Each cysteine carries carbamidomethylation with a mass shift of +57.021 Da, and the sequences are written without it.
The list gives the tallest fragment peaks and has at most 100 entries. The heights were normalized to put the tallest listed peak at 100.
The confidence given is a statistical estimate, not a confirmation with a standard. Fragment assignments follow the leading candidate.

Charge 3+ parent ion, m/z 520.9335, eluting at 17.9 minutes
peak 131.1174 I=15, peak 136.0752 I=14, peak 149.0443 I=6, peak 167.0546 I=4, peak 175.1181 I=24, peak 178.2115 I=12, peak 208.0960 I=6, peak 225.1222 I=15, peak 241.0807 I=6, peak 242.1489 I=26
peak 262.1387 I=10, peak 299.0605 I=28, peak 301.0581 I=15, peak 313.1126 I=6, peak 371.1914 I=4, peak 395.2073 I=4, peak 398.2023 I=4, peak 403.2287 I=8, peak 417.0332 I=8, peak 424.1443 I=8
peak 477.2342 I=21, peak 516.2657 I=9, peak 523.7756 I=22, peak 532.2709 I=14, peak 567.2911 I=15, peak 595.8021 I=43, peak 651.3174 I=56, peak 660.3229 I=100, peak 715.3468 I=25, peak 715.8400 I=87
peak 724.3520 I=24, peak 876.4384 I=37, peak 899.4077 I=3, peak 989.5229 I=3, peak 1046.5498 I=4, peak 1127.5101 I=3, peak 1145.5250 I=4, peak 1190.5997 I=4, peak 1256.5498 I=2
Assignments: 175.1181 y1 +R, 403.2287 y3 +ID, 532.2709 y4 +E, 395.2073 y6++ +KE, 876.4384 y7 +S, 989.5229 y8 +L, 1046.5498 y9 +G, 523.7756 y9++, 567.2911 y10++ +S, 1190.5997 y11 +G, 595.8021 y11++, 660.3229 y12++ +E, 724.3520 y13++ +Q, 242.1489 b2 +IQ, 371.1914 b3 +E, 651.3174 y12-H2O++, 715.3468 y13-H2O++, 715.8400 y13-NH3++, 225.1222 b2-NH3
First choice: IQEGSGLSKEEIDR
Reliability: confident
Modifications: none
Chemical formula: C64H109N19O26
Monoisotopic mass: 1559.7791 Da
Error: -0.3 ppm
Matched intensity: 74%
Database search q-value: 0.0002
Protein match: Chaperone protein DnaK (dnaK, A0QQC8)
Organism: Mycolicibacterium smegmatis

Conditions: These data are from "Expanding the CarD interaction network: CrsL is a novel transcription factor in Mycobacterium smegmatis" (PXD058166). Sample source (organism): Mycolicibacterium smegmatis. Recorded for this sample: material: cells; genotype: CarD-FLAG; treatment: anhydrotetracycline induction; dose: 1 ng/mL anhydrotetracycline; time: stationary phase (24 h); medium: Middlebrook 7H9 with 0.2% glycerol and 0.05% Tween 80; extract: anti-FLAG immunoprecipitation eluate. The digest was prepared with trypsin. These are HCD spectra acquired on Orbitrap Fusion Lumos.